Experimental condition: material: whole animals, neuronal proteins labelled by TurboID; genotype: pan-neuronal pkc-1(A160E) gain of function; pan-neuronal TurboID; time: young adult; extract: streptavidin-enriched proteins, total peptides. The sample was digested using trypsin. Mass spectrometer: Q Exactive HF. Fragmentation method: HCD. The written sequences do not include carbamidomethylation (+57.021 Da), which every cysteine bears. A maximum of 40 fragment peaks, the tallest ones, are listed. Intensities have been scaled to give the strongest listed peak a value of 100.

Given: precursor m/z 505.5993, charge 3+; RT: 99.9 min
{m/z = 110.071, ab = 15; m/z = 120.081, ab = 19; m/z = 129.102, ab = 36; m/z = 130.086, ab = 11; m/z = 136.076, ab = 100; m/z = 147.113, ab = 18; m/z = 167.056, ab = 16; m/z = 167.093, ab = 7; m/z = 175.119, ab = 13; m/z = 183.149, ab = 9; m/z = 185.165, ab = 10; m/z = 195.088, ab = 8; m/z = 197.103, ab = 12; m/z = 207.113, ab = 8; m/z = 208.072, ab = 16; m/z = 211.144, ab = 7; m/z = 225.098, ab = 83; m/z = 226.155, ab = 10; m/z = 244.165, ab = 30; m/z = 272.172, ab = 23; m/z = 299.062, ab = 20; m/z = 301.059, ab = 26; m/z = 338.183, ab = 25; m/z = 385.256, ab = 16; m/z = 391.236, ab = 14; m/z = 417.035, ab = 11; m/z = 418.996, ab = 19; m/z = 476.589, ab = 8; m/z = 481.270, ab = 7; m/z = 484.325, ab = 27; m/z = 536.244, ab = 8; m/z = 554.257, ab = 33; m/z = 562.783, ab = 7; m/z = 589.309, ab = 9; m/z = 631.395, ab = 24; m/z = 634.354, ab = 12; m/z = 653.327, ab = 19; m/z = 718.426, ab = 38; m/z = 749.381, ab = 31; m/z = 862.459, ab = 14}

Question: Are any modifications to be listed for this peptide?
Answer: No, there is none to report.

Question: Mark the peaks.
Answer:
  147.113 y1 +K
  244.165 y2 +P
  391.236 y3 +F
  634.354 y5 +KD
  749.381 y6 +D
  862.459 y7 +L
  481.270 y8^2 +V
  589.309 y10^2 +TD
  476.589 y12^3 +HL
  225.098 b2 +SH
  338.183 b3 +L
  554.257 b5 +TD
  653.327 b6 +V
  562.783 b10^2
  129.102 y1-H2O
  130.086 y1-NH3
  226.155 y2-H2O
  536.244 b5-H2O
  197.103 a2
  110.071 imm H
  120.081 imm F

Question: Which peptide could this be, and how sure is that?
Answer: SHLTDVLDKDFPK (0.99)